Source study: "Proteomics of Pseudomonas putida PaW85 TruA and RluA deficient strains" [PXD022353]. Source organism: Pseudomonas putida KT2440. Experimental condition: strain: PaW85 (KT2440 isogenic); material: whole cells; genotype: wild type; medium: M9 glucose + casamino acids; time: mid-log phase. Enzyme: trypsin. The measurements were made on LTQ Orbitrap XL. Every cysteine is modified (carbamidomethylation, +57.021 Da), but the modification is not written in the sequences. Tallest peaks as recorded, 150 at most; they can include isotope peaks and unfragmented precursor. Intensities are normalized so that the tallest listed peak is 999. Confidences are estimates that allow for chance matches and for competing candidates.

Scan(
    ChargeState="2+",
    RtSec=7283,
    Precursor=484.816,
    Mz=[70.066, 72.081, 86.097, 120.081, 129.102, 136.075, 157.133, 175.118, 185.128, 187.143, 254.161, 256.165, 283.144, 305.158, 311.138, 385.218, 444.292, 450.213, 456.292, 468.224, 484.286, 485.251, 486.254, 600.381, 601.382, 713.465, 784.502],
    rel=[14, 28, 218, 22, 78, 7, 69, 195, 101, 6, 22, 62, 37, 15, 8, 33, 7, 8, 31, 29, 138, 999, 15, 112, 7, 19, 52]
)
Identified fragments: 175.118 is y1 +R, 444.292 is y4 +AVV, 600.381 is y6 +GV, 713.465 is y7 +L, 784.502 is y8 +A, 185.128 is b2 +LA, 256.165 is b3 +A, 157.133 is a2, 72.081 is immonium V, 86.097 is immonium L/I, 601.382 is y6+i
Proposed peptides: {"LAALGVAVVR": 0.99}
Monoisotopic mass: 967.6179 Da
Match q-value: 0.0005